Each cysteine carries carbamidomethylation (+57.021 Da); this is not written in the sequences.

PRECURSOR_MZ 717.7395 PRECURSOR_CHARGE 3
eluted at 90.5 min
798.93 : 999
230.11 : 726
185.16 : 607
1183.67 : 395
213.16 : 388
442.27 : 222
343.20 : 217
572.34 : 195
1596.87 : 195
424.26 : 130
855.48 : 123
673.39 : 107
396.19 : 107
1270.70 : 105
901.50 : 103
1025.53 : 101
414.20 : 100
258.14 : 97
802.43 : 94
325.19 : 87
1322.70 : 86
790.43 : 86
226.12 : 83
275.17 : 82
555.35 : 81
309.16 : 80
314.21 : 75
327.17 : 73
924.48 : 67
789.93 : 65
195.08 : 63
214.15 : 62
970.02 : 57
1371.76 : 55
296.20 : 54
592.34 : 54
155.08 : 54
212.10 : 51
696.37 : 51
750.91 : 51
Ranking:
* VITQIPGATSPGKVETPSLQK (confidence 99%)
Mods: none | Molecular formula: C95H163N25O31 | Theoretical neutral mass: 2150.1947 Da | Precursor mass error: +0.9 ppm | Matched intensity: 90% | Backbone bonds with an ion: 12 of 20 | Stretches of unproven order: V1-I2, P6-A8, P11-K13, P17-L19, Q20-K21
Ion assignments:
mz,ion
155.08,int PG
185.16,a2
212.10,int TQ-H2O
213.16,b2
226.12,int PGA
230.11,int TQ
258.14,y2-NH3
275.17,y2
296.20,b3-H2O
314.21,b3
325.19,int ITQ-H2O
327.17,int PGAT
343.20,int ITQ
414.20,int PGATS
424.26,b4-H2O
442.27,b4
555.35,b5
572.34,y5
592.34,y11++
673.39,y6
789.93,y16-H2O++
790.43,y16-H2O++ 13C
798.93,y16++
802.43,y7
855.48,y17++
901.50,y8
970.02,y19++
1183.67,y11
1270.70,y12
1371.76,y13
1596.87,y16

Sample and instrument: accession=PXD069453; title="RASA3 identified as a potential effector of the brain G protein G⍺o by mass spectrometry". This sample is of Mus musculus origin. Sample details: material: whole brain lysate immunoprecipitate; treatment: anti-Gαo IP, GTPγS; dose: 100 µM nucleotide; extract: gel plug in-gel tryptic digest. Cleavage enzyme: trypsin. The data come from Q Exactive Plus.